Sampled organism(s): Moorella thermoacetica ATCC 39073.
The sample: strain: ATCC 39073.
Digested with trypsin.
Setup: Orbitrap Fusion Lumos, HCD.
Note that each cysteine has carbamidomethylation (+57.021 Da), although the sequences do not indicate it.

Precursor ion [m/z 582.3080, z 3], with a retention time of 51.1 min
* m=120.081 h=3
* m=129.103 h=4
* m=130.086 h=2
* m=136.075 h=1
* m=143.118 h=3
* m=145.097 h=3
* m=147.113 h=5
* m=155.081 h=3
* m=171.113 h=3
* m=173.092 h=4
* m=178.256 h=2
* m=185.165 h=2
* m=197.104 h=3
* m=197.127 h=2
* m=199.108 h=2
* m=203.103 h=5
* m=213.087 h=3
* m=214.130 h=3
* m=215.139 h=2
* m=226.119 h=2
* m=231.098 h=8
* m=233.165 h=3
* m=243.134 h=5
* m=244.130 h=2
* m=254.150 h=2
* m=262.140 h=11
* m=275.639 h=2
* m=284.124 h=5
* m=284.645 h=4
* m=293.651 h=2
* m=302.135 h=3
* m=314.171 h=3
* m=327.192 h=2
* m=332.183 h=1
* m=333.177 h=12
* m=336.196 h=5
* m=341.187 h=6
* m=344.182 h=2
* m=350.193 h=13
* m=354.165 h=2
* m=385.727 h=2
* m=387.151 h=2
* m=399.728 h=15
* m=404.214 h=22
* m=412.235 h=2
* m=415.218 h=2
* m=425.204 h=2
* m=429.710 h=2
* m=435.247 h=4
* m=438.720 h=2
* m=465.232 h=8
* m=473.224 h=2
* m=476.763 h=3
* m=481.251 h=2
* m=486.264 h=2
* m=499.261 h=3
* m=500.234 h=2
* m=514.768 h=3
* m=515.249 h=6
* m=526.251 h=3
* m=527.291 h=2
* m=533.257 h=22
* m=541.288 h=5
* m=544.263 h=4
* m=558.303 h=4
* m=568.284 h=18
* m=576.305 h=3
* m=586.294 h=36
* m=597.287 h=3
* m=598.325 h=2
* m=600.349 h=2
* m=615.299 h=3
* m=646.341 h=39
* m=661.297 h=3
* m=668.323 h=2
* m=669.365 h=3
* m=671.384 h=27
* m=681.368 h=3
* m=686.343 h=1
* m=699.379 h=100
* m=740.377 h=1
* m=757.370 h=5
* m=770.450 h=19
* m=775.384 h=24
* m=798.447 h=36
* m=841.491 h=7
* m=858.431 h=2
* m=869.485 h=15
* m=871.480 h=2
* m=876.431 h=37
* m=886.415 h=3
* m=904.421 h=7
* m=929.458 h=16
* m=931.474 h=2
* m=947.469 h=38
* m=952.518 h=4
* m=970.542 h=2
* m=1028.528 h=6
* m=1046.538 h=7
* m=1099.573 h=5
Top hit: GRPTSSLVATEIEAADK [secure]
Formula: C73H125N21O28; Explained intensity: 89%; Measured neutral mass: 1743.902 Da; Order not fixed by the main ion series: G1-R2, P3-T4
Fragment assignments: 699.379 (b7) | 646.341 (y6) | 947.469 (y9) | 876.431 (y8) | 586.294 (b6) | 798.447 (b8) | 671.384 (a7) | 775.384 (y7) | 533.257 (y5) | 404.214 (y4) | 770.450 (a8) | 568.284 (b6-H2O) | 929.458 (y9-H2O) | 869.485 (b9) | 399.728 (b8++) | 350.193 (b7++) | 333.177 (y3) | 262.140 (y2) | 231.098 (internal TE) | 465.232 (y9-H2O++) | 1046.538 (y10) | 841.491 (a9) | 515.249 (y5-H2O) | 341.187 (b7-H2O++) | 1028.528 (y10-H2O) | 1099.573 (b11) | 284.124 (internal ATE-H2O) | 147.113 (y1) | 541.288 (b11-H2O++) | 243.134 (internal EI) | 203.103 (internal TE-CO) | 757.370 (y7-H2O) | 558.303 (a6) | 952.518 (b10-H2O) | 435.247 (b9++) | 284.645 (b6-H2O++) | 173.092 (internal AT) | 129.103 (y1-H2O) | 155.081 (internal AT-H2O) | 171.113 (internal VA) | 514.768 (y10-H2O++) | 214.130 (b2) | 213.087 (internal TE-H2O) | 476.763 (b10-H2O++) | 314.171 (internal IEA) | 576.305 (precursor-H2O+++) | 681.368 (b7-H2O) | 197.104 (b2-NH3) | 499.261 (b5) | 302.135 (internal ATE) | 143.118 (internal VA-CO) | 145.097 (internal AT-CO) | 438.720 (y8++) | 387.151 (internal EAAD) | 130.086 (y1-NH3) | 429.710 (y8-H2O++) | 215.139 (internal EI-CO) | 293.651 (b6++) | 244.130 (y2-H2O) | 473.224 (internal TEIE) | 199.108 (internal PT) | 344.182 (internal TEI) | 412.235 (b4) | 415.218 (internal ATEI) | 481.251 (b5-H2O) | 598.325 (b12-NH3++)